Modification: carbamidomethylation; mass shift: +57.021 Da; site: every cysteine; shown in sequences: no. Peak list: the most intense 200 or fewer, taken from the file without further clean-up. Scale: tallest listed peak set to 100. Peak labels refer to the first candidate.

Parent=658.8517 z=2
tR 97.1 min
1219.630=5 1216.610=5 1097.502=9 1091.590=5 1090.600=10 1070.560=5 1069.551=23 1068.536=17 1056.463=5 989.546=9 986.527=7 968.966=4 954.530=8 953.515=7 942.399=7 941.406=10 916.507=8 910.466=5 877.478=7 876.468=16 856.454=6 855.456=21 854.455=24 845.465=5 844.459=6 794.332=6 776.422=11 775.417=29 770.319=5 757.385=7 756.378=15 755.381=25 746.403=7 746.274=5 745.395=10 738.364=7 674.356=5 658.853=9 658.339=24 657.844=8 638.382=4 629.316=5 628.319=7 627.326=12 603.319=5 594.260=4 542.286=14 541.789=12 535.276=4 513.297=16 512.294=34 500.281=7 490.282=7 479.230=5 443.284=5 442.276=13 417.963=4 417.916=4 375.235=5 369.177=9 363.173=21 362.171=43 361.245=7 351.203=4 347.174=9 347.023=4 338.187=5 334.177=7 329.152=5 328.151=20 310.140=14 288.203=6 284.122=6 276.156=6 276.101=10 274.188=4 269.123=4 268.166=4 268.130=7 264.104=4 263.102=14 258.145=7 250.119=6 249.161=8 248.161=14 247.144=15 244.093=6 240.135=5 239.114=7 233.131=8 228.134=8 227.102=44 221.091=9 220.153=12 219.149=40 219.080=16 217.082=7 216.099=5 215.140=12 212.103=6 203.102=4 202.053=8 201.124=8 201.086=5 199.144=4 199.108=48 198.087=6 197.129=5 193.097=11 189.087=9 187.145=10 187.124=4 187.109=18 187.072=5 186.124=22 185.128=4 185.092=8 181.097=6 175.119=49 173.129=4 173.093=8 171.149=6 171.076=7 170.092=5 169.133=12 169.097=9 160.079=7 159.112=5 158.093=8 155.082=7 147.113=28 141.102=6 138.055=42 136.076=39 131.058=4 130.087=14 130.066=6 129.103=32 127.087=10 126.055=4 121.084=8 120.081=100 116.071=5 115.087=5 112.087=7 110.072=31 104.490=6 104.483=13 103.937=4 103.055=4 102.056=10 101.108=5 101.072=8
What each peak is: 147.113 (y1 +K), 276.156 (y2 +E), 490.282 (y4 +TL), 775.417 (y7 +PST), 876.468 (y8 +T), 989.546 (y9 +I), 1090.600 (y10 +T), 1219.630 (y11 +E), 227.102 (b2 +PE), 328.151 (b3 +T), 542.286 (b5 +IT), 129.103 (y1-H2O), 130.087 (y1-NH3), 258.145 (y2-H2O), 310.140 (b3-H2O), 199.108 (a2), 658.853 (parent 2+), 101.108 (imm(K)), 102.056 (imm(E)), 329.152 (b3 iso1), 776.422 (y7 iso1), 877.478 (y8 iso1)
Peptide call: PETITPSTTLEK
Certainty: confident, 99%
Mods: none
Calculated monoisotopic mass: 1315.6871 Da
Explained intensity: 20%
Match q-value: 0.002
Protein match: Thiamine pyrophosphate enzyme, N-terminal TPP binding domain protein (L490_1198, A0ABR4RBB1)
Location: 544-555
Measured neutral mass: 1315.689 Da
Stretches of unproven order: P6-T8, T9-L10

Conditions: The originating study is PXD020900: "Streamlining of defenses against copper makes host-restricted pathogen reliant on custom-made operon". Derived from Bordetella bronchiseptica. The sample: material: cells; medium: Stainer-Scholte medium. Protease used: trypsin. Measurements were performed with Q Exactive as the instrument.